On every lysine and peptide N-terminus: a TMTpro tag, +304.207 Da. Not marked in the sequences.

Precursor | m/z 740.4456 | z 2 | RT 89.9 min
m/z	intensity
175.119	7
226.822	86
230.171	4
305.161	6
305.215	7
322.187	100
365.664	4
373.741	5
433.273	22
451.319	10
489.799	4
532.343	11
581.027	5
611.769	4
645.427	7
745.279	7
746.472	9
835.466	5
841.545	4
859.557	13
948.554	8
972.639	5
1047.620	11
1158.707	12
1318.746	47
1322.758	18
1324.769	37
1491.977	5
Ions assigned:
ion	m/z
y1 +R	175.119
y2 +F	322.187
y7	835.466
y8 +L	948.554
y9 +V	1047.620
b1 +Q	433.273
b2 +V	532.343
b3 +L	645.427
b4 +T	746.472
b5 +L	859.557
b6 +I	972.639
b8 +AD	1158.707
y2-NH3	305.161
b5-H2O	841.545
cleaved tag	305.215
Proposed peptide: QVLTLIADFR
Chance of being right: 0.99
Close rivals: -
Modified residues: only the fixed ones
Molecular formula: C62[13C]7H115N15[15N]2O18
Error: -1.0 ppm
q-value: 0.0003
Precursor neutral mass: 1478.877 Da

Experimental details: Protease used: trypsin. The instrument in this experiment was Orbitrap Fusion Lumos.